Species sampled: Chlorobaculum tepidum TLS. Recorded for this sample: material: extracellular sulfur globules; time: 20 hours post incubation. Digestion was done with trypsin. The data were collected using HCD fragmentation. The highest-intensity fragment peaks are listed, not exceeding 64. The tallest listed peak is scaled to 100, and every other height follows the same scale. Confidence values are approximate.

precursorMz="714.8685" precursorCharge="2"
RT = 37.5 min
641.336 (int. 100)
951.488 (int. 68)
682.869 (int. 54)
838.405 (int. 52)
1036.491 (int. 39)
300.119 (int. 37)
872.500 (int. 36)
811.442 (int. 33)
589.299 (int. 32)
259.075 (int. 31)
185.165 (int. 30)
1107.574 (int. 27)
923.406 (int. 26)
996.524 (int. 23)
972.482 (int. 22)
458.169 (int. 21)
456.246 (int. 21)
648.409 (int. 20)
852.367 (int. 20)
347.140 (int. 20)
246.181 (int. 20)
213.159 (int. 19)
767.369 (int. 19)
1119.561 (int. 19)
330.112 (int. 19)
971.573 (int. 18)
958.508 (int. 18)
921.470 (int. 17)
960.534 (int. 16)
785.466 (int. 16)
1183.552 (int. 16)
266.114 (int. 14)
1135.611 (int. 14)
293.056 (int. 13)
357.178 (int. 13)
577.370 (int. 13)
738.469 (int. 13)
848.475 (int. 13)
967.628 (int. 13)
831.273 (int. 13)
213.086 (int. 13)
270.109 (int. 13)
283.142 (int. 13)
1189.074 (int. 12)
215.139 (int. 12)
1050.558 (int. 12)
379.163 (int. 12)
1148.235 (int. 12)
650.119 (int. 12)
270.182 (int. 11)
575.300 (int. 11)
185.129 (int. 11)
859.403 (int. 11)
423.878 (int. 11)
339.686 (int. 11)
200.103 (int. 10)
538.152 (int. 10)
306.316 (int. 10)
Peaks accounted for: y2 = 246.181, y5 = 577.370, y6 = 648.409, y7 = 785.466, y8 = 872.500, y9 = 971.573, b2 = 259.075, b3 = 330.112, b4 = 458.169, b8 = 852.367, b9 = 923.406, b10 = 1036.491, b11 = 1183.552, b3-CH4SO = 266.114, b9-CH4SO = 859.403, b11-CH4SO = 1119.561, precursor-CH4SO 2+ = 682.869, internal-M[Oxidation]AQ = 347.140
Potential peptides: {"[Gln->pyro-Glu]-QM[Oxidation]AQVSHAALFVK": "99%"}
Theoretical neutral mass: 1427.7231 Da
Error: -0.5 ppm
Backbone bonds with an ion: 10 of 12
From protein: Adhesion protein, putative (CT2106, Q8KAQ0)
Location: 117-129
Species: Chlorobaculum tepidum